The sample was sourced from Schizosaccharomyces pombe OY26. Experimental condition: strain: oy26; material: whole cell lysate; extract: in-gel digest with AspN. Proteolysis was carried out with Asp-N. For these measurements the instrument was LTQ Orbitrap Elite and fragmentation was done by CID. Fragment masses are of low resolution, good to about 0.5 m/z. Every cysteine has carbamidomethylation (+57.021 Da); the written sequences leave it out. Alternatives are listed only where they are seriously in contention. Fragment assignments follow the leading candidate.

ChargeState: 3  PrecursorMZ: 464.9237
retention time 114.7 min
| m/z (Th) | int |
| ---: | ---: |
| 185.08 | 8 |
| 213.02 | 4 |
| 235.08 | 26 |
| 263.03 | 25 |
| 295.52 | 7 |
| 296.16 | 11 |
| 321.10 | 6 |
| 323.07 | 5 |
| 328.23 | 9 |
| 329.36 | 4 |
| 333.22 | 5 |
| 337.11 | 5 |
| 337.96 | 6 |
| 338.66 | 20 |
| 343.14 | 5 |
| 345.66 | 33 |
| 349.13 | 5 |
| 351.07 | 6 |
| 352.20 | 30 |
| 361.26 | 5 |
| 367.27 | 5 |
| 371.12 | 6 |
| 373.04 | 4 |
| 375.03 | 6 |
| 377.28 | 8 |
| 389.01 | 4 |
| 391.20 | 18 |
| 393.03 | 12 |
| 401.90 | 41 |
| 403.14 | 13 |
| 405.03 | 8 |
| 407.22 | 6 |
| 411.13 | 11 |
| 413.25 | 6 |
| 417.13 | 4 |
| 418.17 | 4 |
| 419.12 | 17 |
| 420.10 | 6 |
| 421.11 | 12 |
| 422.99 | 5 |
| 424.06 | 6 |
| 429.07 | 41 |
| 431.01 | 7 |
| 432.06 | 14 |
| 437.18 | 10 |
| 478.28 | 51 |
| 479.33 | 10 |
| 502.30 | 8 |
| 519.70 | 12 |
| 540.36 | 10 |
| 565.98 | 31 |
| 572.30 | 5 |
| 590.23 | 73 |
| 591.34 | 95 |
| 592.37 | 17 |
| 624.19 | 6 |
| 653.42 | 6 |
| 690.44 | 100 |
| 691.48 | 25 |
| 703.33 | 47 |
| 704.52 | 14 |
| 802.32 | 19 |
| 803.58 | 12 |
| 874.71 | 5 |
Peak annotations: {"235.08": "a(2)", "263.03": "b(2)", "343.14": "b(7)-18^2+", "345.66": "y(6)^2+", "352.20": "b(7)^2+", "391.20": "y(3) or b(4)", "401.90": "b(8)^2+", "478.28": "y(4)", "479.33": "y(4) isotope", "565.98": "y(11)^2+", "590.23": "b(6)", "591.34": "y(5)", "592.37": "y(5) isotope", "690.44": "y(6)", "691.48": "y(6) isotope", "703.33": "b(7)", "704.52": "b(7) isotope", "802.32": "b(8)", "803.58": "y(7)"}
Top candidate: DFGAQAIVISMLK (prob. 99%)
Formula: C63H105N15O18S
Calculated monoisotopic mass: 1391.7483 Da
Intensity explained: 64%
Cleavages seen: 5 of 12
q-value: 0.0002
From protein: 3'(2'),5'-bisphosphate nucleotidase (tol1, O94505)
Measured neutral mass: 1391.749 Da